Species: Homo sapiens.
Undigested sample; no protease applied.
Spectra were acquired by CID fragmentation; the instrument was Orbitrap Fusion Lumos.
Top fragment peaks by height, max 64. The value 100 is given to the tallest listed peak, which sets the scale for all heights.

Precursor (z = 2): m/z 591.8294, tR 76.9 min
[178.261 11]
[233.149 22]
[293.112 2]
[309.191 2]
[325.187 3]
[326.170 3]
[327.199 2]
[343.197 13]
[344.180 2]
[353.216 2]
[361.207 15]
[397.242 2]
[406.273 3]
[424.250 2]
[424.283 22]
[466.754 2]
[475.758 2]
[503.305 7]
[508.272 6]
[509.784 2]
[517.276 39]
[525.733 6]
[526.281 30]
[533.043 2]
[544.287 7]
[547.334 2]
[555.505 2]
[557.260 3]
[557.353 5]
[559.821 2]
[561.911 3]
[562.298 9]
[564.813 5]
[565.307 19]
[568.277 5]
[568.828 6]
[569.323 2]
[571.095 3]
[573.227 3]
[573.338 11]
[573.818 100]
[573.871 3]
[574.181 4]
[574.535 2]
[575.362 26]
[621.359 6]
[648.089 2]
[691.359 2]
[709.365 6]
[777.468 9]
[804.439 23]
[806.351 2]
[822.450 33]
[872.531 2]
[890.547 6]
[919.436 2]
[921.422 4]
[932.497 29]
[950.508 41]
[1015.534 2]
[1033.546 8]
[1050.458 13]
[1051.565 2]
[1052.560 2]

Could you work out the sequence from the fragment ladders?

Precursor at m/z 591.8294 and 2+, hence neutral mass 1181.644 Da.

y-ion ladder, read starting at the C-terminus, from H2O plus a proton (19.018):
y2 233.149: +214.131 = perhaps L/I + T (order unknown)
y3 361.207: +128.058 = Q
y5 621.359: +260.152 = perhaps F + L/I (order unknown)
y6 777.468: +156.109 = R
y7 890.547: +113.079 = L/I
Spacing between the final y ion and MH+: 292.10 = perhaps E + Y (order unknown)

We read the b series from the N-terminus, starting from a proton (1.007):
b2 293.112: +292.105 = perhaps E + Y (order unknown)
b4 562.298: +269.186 = perhaps L/I + R (order unknown)
b5 709.365: +147.067 = F
b6 822.450: +113.085 = L/I
b7 950.508: +128.058 = Q
b8 1051.565: +101.057 = T
From the last b ion to the whole peptide (MH+ - H2O): 113.08 = L/I

Combined: {292.105}LRFLQTL. These steps give only the mass of each gap. L = Leu or Ile.

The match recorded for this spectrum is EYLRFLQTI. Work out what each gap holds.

Gap 292.105 -> EY (292.106)
Total: 1181.644 Da calculated, 1181.644 Da from the precursor.

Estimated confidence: 99%
Matched peaks: 950.508 = b(7); 517.276 = b(8)-18^2+; 822.450 = b(6); 526.281 = b(8)^2+; 932.497 = b(7)-18; 804.439 = b(6)-18; 233.149 = y(2); 361.207 = y(3); 343.197 = y(3)-18; 777.468 = y(6); 562.298 = b(4); 1033.546 = b(8)-18; 544.287 = b(4)-18; 709.365 = b(5); 621.359 = y(5); 890.547 = y(7); 475.758 = b(7)^2+; 691.359 = b(5)-18; 1052.560 = b(8) M+1; 466.754 = b(7)-18^2+; 344.180 = y(3)-17; 1051.565 = b(8); 293.112 = b(2); 872.531 = y(7)-18